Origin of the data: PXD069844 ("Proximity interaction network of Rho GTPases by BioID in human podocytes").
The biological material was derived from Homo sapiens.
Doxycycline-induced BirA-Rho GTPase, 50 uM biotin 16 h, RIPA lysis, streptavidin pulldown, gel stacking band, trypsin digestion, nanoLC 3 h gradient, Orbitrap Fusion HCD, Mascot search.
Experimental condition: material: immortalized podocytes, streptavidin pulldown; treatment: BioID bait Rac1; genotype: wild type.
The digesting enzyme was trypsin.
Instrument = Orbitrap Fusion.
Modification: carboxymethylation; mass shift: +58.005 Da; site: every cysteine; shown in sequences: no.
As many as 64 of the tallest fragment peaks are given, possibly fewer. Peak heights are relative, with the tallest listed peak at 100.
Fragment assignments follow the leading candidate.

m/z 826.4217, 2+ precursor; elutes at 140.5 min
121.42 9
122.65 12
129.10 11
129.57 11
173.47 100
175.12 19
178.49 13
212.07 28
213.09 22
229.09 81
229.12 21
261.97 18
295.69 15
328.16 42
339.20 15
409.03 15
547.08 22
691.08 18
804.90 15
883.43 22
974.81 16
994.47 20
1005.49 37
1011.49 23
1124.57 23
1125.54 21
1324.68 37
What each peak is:
129.10 y1-H2O
212.07 b2-NH3
229.09 b2
229.12 internal-ID
328.16 b3
883.43 y7
994.47 y8-NH3
1011.49 y8
1124.57 y9
1324.68 y11
Peptide call: NNVSLLQSCIDLFK
Confidence: probable, 90%
Other candidates: none close
PTMs: only the fixed ones
Elemental formula: C72H118N18O24S
Calculated mass: 1650.8287 Da
Error: +0.1 ppm
Intensity explained: 45%
Cleavages seen: 5 of 13
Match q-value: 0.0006
From protein: Sorting nexin-5 (SNX5, Q9Y5X3)
Protein's organism: Homo sapiens
Measured neutral mass: 1650.829 Da
Order not shown by the fragments: S4-L5, S8-K14